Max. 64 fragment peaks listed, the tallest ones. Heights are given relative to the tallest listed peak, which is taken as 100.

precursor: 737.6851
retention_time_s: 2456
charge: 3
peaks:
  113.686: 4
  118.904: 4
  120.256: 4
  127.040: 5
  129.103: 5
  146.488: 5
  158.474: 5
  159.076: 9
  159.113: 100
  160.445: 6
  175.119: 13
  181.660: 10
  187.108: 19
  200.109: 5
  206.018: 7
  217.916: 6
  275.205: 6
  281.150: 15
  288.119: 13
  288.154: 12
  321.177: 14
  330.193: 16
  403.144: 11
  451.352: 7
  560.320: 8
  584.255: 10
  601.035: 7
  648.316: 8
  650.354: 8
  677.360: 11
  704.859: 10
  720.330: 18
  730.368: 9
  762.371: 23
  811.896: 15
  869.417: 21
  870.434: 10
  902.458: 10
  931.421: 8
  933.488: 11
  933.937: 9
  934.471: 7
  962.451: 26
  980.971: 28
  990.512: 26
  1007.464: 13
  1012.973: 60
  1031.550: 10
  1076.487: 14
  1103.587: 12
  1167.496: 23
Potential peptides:
1) SVTGEDVDM(ox)ASLGGPETHHKK, almost certain
Modified residues: oxidation on M9
Calculated monoisotopic mass: 2210.0274 Da
Error: +2.8 ppm
Share of listed intensity explained: 59%
Backbone bonds with an ion: 11 of 20
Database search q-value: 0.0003
Organism: Mycobacterium tuberculosis
Precursor neutral mass: 2210.033 Da
Assigned peaks: 129.103: y(1)-H2O; 159.076: int TG; 159.113: a(2); 187.108: b(2); 275.205: y(2); 288.119: int TGE; 288.154: b(3); 403.144: int TGED; 704.859: y(13) 2+; 730.368: y(14)-CH4SO 2+; 762.371: y(14) 2+; 811.896: y(15) 2+; 869.417: y(16) 2+; 933.488: y(8); 933.937: y(17) 2+; 962.451: y(18) 2+; 980.971: y(19)-CH4SO 2+; 990.512: y(9); 1012.973: y(19) 2+; 1103.587: y(10)

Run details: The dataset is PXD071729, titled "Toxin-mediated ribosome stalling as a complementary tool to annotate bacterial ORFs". The sample analysed here came from Mycobacterium tuberculosis H37Rv. Enzyme: trypsin. The data come from Orbitrap Eclipse.